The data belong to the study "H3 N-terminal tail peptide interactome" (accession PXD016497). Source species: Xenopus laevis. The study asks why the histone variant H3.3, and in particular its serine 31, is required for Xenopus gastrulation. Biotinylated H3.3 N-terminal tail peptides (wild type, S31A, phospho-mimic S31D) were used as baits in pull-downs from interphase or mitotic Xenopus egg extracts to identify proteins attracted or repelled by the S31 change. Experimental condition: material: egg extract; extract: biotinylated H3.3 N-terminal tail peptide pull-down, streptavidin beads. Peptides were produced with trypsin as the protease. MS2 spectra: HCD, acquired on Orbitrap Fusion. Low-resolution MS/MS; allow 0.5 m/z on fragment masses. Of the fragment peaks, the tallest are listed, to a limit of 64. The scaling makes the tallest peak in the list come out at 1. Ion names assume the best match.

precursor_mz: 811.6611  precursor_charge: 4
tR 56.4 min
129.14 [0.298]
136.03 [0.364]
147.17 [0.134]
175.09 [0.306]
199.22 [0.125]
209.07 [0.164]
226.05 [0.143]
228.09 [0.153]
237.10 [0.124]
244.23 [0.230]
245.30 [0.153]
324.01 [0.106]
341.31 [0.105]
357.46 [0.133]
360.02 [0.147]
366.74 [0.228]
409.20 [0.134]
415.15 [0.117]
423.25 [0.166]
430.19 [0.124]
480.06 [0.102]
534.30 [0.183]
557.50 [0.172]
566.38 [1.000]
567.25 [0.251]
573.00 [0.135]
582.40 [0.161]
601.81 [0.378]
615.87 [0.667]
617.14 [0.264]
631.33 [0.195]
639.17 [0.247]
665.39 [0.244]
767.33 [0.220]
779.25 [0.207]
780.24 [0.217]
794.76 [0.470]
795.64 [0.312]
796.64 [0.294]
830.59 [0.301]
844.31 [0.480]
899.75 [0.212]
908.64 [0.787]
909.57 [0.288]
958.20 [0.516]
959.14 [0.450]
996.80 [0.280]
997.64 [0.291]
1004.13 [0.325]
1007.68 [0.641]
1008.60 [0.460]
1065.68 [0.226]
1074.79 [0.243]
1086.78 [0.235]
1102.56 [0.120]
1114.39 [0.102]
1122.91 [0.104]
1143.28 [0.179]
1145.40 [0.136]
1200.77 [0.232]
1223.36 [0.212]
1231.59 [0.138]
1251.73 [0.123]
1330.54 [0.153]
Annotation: 175.09 (y1); 844.31 (y14++); 908.64 (y15++); 958.20 (y16++); 639.17 (y16+++); 1007.68 (y17++); 1143.28 (y20++); 237.10 (b2); 631.33 (b6); 366.74 (b7++); 566.38 (b11++); 615.87 (b12++); 665.39 (b13++); 779.25 (b15++); 1114.39 (b11-NH3); 209.07 (a2); 324.01 (a3); 423.25 (b4 or b8++)
Assignment: HVDAHATLNDGVVVQVMGELSNNRQPMRR, probability 99%
Chemical formula: C134H223N47O43S2
Calculated mass: 3242.6149 Da
Matched intensity: 39%
Backbone bonds with an ion: 10 of 28
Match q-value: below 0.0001
Measured neutral mass: 3242.615 Da
Residues whose order the peaks leave open: H1-V2, D3-A6, L8-N9, D10-G11, V16-R28